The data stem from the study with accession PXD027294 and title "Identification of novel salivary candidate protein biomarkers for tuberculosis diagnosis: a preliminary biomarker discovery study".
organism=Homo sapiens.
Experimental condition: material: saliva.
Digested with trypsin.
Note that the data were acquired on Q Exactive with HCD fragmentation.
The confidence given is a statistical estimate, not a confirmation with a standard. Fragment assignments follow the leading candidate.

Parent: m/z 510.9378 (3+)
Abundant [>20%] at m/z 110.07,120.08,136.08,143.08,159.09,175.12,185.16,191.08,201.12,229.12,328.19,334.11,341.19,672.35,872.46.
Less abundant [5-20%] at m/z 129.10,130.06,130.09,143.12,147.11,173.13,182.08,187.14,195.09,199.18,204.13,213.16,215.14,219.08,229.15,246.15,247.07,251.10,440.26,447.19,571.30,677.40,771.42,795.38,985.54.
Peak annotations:
  147.11 y1
  204.13 y2
  341.19 y3
  440.26 y4
  571.30 y5
  672.35 y6
  771.42 y7
  872.46 y8
  985.54 y9
  219.08 b2
  334.11 b3
  447.19 b4
  129.10 y1-H2O
  130.09 y1-NH3
  191.08 a2
  328.19 internal DIV
  110.07 immonium H
Top hit: SMDIVLTVTMVHGK, 0.99
PTMs: none
Monoisotopic mass: 1529.7946 Da
Mass error: -2.0 ppm
Explained intensity: 40%
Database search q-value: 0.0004
From protein: Mucin-5B (MUC5B, Q9HC84)
Organism: Homo sapiens
Measured neutral mass: 1529.792 Da